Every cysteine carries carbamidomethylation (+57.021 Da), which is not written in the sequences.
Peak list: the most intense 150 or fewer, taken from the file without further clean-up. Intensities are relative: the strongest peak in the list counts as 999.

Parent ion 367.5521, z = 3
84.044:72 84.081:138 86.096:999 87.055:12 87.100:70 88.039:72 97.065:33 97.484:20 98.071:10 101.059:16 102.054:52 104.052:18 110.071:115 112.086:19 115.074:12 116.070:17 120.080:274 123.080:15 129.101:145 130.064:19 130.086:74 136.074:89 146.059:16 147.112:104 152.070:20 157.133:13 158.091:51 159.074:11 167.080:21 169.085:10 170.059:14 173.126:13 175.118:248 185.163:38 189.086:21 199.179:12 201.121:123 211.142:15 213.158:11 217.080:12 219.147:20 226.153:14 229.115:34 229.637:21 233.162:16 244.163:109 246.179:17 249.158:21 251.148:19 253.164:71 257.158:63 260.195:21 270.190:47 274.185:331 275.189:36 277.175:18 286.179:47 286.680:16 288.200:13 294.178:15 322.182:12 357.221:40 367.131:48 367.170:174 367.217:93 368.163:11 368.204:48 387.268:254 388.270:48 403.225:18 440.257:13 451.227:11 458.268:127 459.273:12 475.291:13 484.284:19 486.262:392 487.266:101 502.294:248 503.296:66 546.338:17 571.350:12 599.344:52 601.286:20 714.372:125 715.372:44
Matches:
1) LRSELDIVR - 99%
Modifications: none | Chemical formula: C47H85N15O15 | Error: -0.4 ppm | Explained intensity: 65% | Cleavages seen: 7 of 8 | Protein match: TOM1-like protein 2 (Tom1l2, Q5SRX1) | Taxon: Mus musculus
Ions assigned: y1 at 175.12; y2 at 274.19; y3 at 387.27; y4 at 502.29; b2 at 270.19; b3 at 357.22; b4 at 486.26; b5 at 599.34; b6 at 714.37; y1-NH3 at 158.09; y2-NH3 at 257.16; y4-H2O at 484.28; b2-NH3 at 253.16; a4 at 458.27; a5 at 571.35; int IV-CO at 185.16; int SE-CO at 189.09; int LD-CO at 201.12; int IV at 213.16; int SE at 217.08; int LD at 229.12; Imm-E-H2O at 84.04; Imm-L/I at 86.10; Imm-D at 88.04; Imm-E at 102.05; Imm-R-NH3 at 112.09; Imm-L/I iso1 at 87.10; y2 iso1 at 275.19; y3 iso1 at 388.27; a4 iso1 at 459.27; b4 iso1 at 487.27; y4 iso1 at 503.30; b6 iso1 at 715.37

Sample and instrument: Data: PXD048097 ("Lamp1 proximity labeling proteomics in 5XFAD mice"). The origin of the sample is Mus musculus. Sample conditions: treatment: proximity labeling with Lamp1 bait. The digest was prepared with trypsin. Data were collected with HCD fragmentation on Q Exactive.